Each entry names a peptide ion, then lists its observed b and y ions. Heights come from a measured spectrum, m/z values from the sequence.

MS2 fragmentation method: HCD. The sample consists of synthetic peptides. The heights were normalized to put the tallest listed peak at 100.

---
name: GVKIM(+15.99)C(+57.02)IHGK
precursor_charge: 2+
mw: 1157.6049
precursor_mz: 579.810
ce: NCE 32
m_z: [147.113,157.097,204.134,285.192,341.193,398.276,437.717,454.277,478.246,501.765,506.757,545.312,551.299,614.308,705.342,761.343,818.426,874.427,955.485,1002.522]
intensity: [8,10,50,12,45,35,7,8,8,100,8,6,7,23,5,56,8,63,11,18]
label: ["y1","b2","y2","b3","y3","b4","y7^2","y4","b8^2","y8^2","b9^2","b5","y9^2","y5","b6","y6","b7","y7","b8","y8"]

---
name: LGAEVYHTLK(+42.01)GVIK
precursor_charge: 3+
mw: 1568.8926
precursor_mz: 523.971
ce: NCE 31
m_z: [147.113,171.113,242.150,260.197,416.287,469.295,550.827,586.392,600.361,664.882,699.476,700.401,728.912,800.524,937.583,1100.646,1199.715,1310.710]
intensity: [12,16,3,10,6,16,12,7,11,14,6,26,100,18,17,12,3,3]
label: ["y1","b2","b3","y2","y4","y8^2","y9^2","y5","y10^2","y11^2","y6","y12^2","y13^2","y7","y8","y9","y10","b12"]

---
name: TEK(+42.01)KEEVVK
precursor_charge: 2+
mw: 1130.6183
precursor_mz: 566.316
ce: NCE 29
m_z: [147.113,231.098,246.181,345.250,401.203,443.729,451.271,474.292,493.264,515.793,529.298,603.335,658.341,731.430,787.383,886.452,901.535,985.520]
intensity: [77,26,42,14,21,12,100,8,2,17,4,22,8,39,19,46,49,37]
label: ["y1","b2","y2","y3","b3","b7^2","y7^2","y4","b8^2","y8^2","b4","y5","b5","y6","b6","b7","y7","b8"]